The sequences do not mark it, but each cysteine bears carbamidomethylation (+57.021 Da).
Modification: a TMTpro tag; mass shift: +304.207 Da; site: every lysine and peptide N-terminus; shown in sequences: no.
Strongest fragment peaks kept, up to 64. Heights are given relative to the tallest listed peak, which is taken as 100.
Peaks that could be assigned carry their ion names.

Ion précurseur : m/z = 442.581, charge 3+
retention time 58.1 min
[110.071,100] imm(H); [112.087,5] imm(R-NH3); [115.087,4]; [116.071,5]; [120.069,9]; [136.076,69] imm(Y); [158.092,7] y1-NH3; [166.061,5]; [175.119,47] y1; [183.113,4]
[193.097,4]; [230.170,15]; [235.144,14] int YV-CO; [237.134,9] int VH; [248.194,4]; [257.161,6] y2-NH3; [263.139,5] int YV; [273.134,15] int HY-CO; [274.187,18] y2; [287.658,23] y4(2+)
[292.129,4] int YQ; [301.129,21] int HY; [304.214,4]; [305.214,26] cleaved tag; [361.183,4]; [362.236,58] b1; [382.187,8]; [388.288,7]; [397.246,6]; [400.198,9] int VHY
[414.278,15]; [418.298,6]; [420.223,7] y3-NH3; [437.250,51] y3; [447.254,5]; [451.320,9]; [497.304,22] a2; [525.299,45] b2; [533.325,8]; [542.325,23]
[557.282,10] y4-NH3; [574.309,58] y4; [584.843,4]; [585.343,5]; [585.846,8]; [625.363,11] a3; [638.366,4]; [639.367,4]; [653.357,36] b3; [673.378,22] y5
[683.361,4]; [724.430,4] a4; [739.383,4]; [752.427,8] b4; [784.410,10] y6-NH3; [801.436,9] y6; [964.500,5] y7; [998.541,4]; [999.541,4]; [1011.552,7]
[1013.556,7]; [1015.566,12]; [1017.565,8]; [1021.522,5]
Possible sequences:
#1 GYQVHYVR [almost certain, 99%]
Elemental formula: C55[13C]7H93N15[15N]2O15; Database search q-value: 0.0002; Measured neutral mass: 1324.721 Da; Order taken from the database: none

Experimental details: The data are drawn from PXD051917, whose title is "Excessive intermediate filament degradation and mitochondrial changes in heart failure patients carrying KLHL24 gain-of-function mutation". The origin of the sample is Homo sapiens. Digest: trypsin. These are HCD spectra acquired on Orbitrap Exploris 480.